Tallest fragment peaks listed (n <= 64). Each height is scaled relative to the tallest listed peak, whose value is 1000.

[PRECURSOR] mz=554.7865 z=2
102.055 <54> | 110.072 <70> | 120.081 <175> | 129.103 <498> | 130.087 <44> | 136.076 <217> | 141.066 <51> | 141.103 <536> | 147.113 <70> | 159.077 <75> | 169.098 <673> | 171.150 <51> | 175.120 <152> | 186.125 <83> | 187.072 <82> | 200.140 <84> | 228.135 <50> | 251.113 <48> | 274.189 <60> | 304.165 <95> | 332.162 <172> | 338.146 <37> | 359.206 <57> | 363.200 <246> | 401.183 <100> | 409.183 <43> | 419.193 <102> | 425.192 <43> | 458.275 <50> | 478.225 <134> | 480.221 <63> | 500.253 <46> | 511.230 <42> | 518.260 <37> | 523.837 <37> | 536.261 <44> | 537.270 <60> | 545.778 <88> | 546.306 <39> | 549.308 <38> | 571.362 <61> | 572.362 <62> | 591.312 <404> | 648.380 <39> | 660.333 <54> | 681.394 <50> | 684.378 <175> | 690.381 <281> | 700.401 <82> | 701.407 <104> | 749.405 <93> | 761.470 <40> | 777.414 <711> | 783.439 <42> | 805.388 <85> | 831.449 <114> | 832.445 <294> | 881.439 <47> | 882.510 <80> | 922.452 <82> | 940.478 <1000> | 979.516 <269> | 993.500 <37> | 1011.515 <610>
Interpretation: PAYSVLDTSR (99%)
Calculated mass: 1107.5560 Da | Explained intensity: 60% | Backbone bonds with an ion: 8 of 9 | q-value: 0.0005 | From protein: dTDP-4-dehydrorhamnose reductase (rfbD, Q72CC0) | Species: Nitratidesulfovibrio vulgaris | Order not fixed by the main ion series: T8-S9
Fragment matches:
- 136.08: imm(Y)
- 141.10: a2
- 169.10: b2
- 175.12: y1
- 304.17: a3
- 332.16: b3
- 363.20: y3
- 401.18: b4-H2O
- 419.19: b4
- 478.23: y4
- 500.25: b5-H2O
- 518.26: b5
- 545.78: p-H2O^2+
- 591.31: y5
- 690.38: y6
- 777.41: y7
- 940.48: y8
- 993.50: y9-H2O
- 1011.52: y9

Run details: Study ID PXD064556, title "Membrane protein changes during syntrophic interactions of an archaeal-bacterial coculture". Species listed for the study: Nitratidesulfovibrio vulgaris str. Hildenborough and Methanococcus maripaludis S2. The sample: material: whole cells; medium: CCMA medium, anaerobic, 37 °C; time: stationary phase. Proteins were digested with trypsin. Peptides were fragmented with HCD and the spectra were recorded on Orbitrap Exploris 480.